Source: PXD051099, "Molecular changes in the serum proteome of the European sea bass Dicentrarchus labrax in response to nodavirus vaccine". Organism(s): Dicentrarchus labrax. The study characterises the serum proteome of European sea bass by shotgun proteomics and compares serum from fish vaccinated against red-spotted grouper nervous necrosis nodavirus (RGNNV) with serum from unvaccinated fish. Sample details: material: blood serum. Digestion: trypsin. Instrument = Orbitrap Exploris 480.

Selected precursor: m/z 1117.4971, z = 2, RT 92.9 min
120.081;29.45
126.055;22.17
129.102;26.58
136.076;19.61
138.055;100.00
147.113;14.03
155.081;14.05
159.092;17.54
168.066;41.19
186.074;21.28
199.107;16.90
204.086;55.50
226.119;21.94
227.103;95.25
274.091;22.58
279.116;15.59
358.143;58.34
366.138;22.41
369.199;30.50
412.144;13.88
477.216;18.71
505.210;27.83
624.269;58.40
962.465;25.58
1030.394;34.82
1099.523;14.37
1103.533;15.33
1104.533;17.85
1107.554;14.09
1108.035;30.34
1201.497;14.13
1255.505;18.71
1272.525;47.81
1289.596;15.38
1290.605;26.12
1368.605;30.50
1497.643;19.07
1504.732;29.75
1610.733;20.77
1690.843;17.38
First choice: LEPPEAQM(+15.99)EC(+57.02)APGALPEMFT
Reliability: 55%
Close rivals: -
Measured neutral mass: 2232.980 Da
What each peak is: 120.08: Imm-F, 226.12: internal APG, 358.14: internal PEM, 505.21: internal PEMF, 624.27: y5, 962.47: y9, 1201.50: b10, 1255.51: b11-NH3, 1272.53: b11, 1497.64: b14, 1610.73: b15